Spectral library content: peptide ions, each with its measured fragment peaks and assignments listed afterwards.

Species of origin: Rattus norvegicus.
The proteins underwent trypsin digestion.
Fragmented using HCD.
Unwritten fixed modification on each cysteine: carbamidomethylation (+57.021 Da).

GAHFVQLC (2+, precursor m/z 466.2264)
179.048 | 1.00 (y1)
640.318 | 0.28 (b6)
292.132 | 0.22 (y2)
133.043 | 0.20 (imm(C(cam)))
413.192 | 0.19 (b4)
512.261 | 0.19 (b5)
162.022 | 0.18
445.120 | 0.17
298.152 | 0.17
266.124 | 0.16 (b3)
753.403 | 0.12 (b7)
110.071 | 0.10 (imm(H))
120.081 | 0.09 (imm(F))
354.694 | 0.08
136.075 | 0.06
385.197 | 0.06 (a4)
129.102 | 0.05
529.287 | 0.05
484.268 | 0.05 (a5)
833.413 | 0.05
116.016 | 0.05
747.393 | 0.05
181.043 | 0.04
725.411 | 0.04 (a7)
175.119 | 0.04
445.254 | 0.04
420.225 | 0.04
634.329 | 0.04
462.246 | 0.04
736.379 | 0.04 (b7-NH3)
201.123 | 0.04
733.424 | 0.04
173.128 | 0.04
599.304 | 0.03
251.120 | 0.03
746.372 | 0.03
285.132 | 0.03 (internal HF)
708.380 | 0.03
338.183 | 0.03
185.091 | 0.03
417.205 | 0.03
612.319 | 0.03 (a6)
373.688 | 0.03
637.310 | 0.03
300.154 | 0.03
320.662 | 0.03 (b6²⁺)
524.222 | 0.03
232.111 | 0.03
147.113 | 0.03
654.334 | 0.03
197.128 | 0.03
101.071 | 0.03 (a2)
187.144 | 0.03
625.340 | 0.03
694.349 | 0.03
157.097 | 0.03
655.381 | 0.02
225.098 | 0.02
242.637 | 0.02
622.305 | 0.02 (b6-H2O)
398.058 | 0.02
726.405 | 0.02
422.194 | 0.02
248.113 | 0.02 (b3-H2O)
Confidence: 95%

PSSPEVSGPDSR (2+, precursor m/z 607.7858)
185.165 | 1.00
875.411 | 0.93
493.233 | 0.81
1003.472 | 0.72
675.331 | 0.52
213.160 | 0.44
804.374 | 0.43
986.443 | 0.33
341.220 | 0.30
101.071 | 0.28
943.448 | 0.27 (y9)
444.748 | 0.26
557.812 | 0.26
489.266 | 0.21
444.205 | 0.20
472.227 | 0.20 (y9²⁺)
502.237 | 0.20
446.276 | 0.20
262.151 | 0.18 (y2)
618.286 | 0.18 (y6)
228.134 | 0.18
272.125 | 0.17 (b3)
445.242 | 0.16
254.113 | 0.15 (b3-H2O)
944.437 | 0.12
506.738 | 0.12 (y10-H2O²⁺)
185.092 | 0.12 (b2)
551.771 | 0.12
289.186 | 0.10
1117.502 | 0.10 (y11)
200.103 | 0.10
147.113 | 0.10
444.547 | 0.09
218.150 | 0.06
985.458 | 0.06
172.108 | 0.06
167.082 | 0.06 (b2-H2O)
1102.525 | 0.05
515.745 | 0.05 (y10²⁺)
531.256 | 0.05 (y5)
498.177 | 0.05
452.187 | 0.05
877.409 | 0.05
717.347 | 0.05 (y7)
1030.477 | 0.05 (y10)
412.254 | 0.05
418.227 | 0.04
786.364 | 0.04
875.246 | 0.04
312.119 | 0.04
187.071 | 0.04
329.147 | 0.04
473.762 | 0.04
117.102 | 0.04
1250.118 | 0.03
729.299 | 0.03
953.415 | 0.03 (b10)
369.141 | 0.03
445.737 | 0.03
445.906 | 0.03
849.764 | 0.03
185.182 | 0.03
157.097 | 0.03 (a2)
1194.501 | 0.03
Confidence: 99%